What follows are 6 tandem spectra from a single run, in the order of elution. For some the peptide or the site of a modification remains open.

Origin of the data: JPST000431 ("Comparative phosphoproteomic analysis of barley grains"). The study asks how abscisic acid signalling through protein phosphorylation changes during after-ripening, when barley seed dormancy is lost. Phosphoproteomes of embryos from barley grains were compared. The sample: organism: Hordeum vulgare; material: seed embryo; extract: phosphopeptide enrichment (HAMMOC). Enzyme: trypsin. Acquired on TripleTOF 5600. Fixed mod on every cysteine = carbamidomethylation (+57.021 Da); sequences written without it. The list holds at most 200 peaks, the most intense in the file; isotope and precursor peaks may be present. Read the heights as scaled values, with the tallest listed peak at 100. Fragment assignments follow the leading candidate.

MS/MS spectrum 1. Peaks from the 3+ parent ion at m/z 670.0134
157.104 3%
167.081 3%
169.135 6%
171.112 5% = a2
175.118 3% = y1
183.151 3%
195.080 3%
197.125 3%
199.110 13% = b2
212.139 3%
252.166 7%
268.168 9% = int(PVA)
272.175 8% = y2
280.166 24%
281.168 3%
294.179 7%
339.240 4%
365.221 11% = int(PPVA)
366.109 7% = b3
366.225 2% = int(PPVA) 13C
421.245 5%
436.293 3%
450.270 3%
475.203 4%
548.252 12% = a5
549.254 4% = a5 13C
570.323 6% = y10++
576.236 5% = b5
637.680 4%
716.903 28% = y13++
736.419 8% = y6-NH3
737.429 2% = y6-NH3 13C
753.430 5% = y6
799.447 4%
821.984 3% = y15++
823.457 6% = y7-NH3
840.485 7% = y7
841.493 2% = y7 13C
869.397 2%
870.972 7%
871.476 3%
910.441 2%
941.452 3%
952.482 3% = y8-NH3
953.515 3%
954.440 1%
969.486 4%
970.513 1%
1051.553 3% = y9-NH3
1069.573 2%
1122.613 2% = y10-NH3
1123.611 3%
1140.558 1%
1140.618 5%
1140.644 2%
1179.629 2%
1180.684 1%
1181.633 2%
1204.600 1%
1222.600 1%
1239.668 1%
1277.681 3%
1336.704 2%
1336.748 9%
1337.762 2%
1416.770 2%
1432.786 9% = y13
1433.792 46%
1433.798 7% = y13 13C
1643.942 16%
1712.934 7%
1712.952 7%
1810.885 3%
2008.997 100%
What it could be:
#1 TPS(+79.97)PIPPVAVESPVERPR (confidence 0.85)
Mass error: -0.3 ppm
Observed mass: 2007.018 Da
Order taken from the database: T1-P2, P4-I5, P6-V8, A9-E11, P13-R16

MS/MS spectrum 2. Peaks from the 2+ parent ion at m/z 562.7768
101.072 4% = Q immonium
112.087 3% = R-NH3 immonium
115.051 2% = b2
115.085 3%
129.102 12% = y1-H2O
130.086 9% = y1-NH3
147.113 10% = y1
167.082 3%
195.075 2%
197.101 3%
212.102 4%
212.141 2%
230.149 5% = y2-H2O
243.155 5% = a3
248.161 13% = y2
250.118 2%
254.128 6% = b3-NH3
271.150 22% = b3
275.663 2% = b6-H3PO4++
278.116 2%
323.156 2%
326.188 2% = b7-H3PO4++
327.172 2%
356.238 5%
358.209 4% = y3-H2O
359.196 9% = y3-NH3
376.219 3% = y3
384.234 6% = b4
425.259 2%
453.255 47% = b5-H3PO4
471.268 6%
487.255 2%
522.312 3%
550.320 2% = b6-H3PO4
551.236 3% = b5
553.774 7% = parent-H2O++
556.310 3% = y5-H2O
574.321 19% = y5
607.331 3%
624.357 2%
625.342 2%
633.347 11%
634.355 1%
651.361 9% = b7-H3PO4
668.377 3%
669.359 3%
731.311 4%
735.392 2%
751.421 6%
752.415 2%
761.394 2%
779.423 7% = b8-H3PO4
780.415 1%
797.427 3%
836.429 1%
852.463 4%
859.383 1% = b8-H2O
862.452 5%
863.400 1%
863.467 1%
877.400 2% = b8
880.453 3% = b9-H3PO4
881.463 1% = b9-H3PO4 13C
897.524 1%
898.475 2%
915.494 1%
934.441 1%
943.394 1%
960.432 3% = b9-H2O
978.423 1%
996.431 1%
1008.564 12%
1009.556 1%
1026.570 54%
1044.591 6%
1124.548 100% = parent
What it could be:
#1 GGRLS(+79.97)PTQTK (confidence 0.99)
Mass error: +0.3 ppm
Observed mass: 1123.539 Da
Order taken from the database: P6-T7

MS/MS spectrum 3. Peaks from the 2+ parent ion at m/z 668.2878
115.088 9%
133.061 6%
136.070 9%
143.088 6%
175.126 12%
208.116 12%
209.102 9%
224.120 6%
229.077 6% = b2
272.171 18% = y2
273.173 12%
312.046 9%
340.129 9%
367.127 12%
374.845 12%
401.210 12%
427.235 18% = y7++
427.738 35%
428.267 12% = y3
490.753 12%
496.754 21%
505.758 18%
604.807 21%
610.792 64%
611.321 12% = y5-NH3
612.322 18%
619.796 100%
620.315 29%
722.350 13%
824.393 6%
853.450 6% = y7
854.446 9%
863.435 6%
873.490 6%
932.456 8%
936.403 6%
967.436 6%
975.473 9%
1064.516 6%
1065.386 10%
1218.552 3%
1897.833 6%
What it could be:
#1 (+42.01)-ADSS(+79.97)PQAERPR (confidence 0.80)
#2 (+42.01)-ADS(+79.97)SPQAERPR (confidence 0.10)
Observed mass: 1334.561 Da

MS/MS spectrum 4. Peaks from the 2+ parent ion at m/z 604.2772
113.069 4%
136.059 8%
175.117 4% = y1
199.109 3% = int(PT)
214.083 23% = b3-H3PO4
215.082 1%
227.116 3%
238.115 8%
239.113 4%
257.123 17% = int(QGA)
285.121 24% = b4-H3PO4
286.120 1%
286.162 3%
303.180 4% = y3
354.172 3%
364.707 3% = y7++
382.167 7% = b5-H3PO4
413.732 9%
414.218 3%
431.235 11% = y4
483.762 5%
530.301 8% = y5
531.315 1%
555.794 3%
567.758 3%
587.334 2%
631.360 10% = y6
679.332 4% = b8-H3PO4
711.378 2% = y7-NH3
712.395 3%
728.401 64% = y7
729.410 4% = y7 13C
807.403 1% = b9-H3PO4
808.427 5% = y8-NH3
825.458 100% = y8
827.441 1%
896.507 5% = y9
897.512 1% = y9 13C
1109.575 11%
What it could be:
#1 SGS(+79.97)APPTVQGAR (confidence 0.70)
#2 S(+79.97)GSAPPTVQGAR (confidence 0.30)
Observed mass: 1206.540 Da

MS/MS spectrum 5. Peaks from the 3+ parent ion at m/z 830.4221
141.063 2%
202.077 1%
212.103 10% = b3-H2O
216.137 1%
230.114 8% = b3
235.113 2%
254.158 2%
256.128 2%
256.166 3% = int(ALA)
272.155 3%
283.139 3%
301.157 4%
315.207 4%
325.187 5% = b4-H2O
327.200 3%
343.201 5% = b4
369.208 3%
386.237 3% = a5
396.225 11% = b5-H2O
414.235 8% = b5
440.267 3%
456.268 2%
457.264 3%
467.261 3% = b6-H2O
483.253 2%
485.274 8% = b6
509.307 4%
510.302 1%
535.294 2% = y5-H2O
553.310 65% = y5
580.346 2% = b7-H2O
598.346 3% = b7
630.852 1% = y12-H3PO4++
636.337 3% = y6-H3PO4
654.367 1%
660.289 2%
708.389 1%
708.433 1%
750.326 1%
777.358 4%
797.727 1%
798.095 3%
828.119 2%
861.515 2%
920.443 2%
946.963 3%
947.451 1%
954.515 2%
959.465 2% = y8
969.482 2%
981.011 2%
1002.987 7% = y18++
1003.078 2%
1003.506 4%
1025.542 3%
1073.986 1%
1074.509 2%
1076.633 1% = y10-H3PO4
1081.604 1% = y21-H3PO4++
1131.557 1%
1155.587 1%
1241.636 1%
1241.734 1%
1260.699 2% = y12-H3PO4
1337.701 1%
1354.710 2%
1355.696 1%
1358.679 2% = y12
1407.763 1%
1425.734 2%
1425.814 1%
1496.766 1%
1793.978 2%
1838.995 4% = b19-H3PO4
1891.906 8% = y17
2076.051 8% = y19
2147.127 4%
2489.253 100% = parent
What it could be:
#1 ASALAALSNAFNPSSKPKT(+79.97)PPPSR (confidence 0.60)
#2 ASALAALSNAFNPSS(+79.97)KPKTPPPSR (confidence 0.15)
#3 ASALAALSNAFNPS(+79.97)SKPKTPPPSR (confidence 0.10)
Observed mass: 2488.244 Da

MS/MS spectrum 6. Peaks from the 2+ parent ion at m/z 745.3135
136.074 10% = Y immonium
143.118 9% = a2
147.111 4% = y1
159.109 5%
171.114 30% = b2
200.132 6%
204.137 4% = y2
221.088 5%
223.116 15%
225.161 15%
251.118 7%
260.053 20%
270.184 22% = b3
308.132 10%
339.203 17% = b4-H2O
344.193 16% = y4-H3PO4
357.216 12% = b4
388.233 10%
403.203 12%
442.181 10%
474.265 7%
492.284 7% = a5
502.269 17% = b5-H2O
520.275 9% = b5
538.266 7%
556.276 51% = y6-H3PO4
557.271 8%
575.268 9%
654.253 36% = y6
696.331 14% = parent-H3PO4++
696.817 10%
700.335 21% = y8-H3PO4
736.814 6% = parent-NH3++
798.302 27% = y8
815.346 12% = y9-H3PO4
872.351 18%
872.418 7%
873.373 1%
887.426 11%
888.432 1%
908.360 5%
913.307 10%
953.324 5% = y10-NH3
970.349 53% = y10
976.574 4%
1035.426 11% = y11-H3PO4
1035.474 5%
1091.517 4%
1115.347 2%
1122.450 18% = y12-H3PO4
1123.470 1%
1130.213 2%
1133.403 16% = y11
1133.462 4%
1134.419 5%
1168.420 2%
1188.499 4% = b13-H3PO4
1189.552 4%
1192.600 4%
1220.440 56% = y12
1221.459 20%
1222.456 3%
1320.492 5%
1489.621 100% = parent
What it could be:
#1 GLVSYGDGSPDS(+79.97)AGK (confidence 0.99)
Mass error: -0.6 ppm
Observed mass: 1488.612 Da
Order taken from the database: G1-L2, G6-D7, G8-S9, P10-A13